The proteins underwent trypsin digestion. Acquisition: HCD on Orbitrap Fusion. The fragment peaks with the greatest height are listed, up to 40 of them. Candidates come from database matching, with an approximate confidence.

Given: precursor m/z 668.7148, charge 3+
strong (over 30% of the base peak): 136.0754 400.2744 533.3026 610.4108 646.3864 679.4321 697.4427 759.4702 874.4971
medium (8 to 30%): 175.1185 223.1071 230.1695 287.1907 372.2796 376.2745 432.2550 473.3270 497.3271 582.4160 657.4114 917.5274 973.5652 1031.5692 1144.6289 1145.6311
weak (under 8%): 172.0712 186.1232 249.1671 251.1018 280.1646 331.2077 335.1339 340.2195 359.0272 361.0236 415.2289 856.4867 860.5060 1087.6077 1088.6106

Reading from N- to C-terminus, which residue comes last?
R (arginine).

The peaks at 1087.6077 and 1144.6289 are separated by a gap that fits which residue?
Spacing 57.0212 -> glycine (G), residue mass 57.0215.

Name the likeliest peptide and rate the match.
(tmt)-GIPISYGNVDLLTTGVR (firm)

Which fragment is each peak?
175.1185: y1
331.2077: y3
432.2550: y4
533.3026: y5
646.3864: y6
759.4702: y7
874.4971: y8
973.5652: y9
1087.6077: y10
1144.6289: y11
287.1907: b1
400.2744: b2
497.3271: b3
610.4108: b4
697.4427: b5
860.5060: b6
917.5274: b7
1031.5692: b8
415.2289: y4-17
856.4867: y8-18
679.4321: b5-18
372.2796: a2
582.4160: a4
172.0712: int. GN
223.1071: int. SY-28
251.1018: int. SY
335.1339: int. YGN
136.0754: Imm-Y
230.1695: cleaved tag
1088.6106: y10 iso1
1145.6311: y11 iso1

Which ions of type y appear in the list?
y1, y3, y4, y5, y6, y7, y8, y9, y10 and y11.

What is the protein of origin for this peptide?
Phosphoenolpyruvate carboxykinase [GTP] (Pepck1, P20007), residues 37 to 53.